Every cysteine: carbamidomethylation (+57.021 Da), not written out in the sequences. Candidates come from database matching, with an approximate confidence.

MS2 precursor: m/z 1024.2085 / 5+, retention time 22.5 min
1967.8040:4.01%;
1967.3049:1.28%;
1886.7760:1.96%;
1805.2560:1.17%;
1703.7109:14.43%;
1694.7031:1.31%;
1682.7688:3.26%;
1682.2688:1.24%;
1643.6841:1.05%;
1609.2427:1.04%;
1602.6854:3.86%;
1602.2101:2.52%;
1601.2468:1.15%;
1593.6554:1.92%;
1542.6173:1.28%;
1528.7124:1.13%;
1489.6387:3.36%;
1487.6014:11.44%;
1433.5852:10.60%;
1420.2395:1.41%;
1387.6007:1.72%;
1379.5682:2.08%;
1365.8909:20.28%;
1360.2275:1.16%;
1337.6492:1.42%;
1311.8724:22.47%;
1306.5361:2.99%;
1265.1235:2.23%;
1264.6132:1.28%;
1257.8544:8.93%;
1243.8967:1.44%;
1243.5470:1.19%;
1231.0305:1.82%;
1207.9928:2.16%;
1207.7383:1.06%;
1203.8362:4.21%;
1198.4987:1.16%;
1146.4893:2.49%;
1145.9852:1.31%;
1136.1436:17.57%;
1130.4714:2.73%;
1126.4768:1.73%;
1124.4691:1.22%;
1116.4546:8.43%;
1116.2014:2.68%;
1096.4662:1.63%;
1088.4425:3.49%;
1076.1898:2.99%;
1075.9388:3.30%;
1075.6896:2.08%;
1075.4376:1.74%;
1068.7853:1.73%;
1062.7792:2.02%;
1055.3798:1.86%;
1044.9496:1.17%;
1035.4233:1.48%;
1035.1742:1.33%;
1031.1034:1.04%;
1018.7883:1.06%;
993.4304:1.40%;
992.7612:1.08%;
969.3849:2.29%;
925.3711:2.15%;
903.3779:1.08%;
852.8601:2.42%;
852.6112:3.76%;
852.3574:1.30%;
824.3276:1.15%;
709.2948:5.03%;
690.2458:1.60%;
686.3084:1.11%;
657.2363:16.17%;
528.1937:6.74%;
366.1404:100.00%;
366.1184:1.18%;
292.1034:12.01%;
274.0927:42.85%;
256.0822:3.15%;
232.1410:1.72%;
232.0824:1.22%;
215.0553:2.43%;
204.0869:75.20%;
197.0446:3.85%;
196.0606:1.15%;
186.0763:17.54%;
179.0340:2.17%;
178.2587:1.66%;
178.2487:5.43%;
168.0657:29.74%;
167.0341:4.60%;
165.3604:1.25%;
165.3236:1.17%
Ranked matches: unidentified
Precursor neutral mass: 5116.006 Da

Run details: The sample material stems from Homo sapiens. Peptides were produced with trypsin as the protease. Recorded with HCD fragmentation (instrument: Orbitrap Fusion Lumos).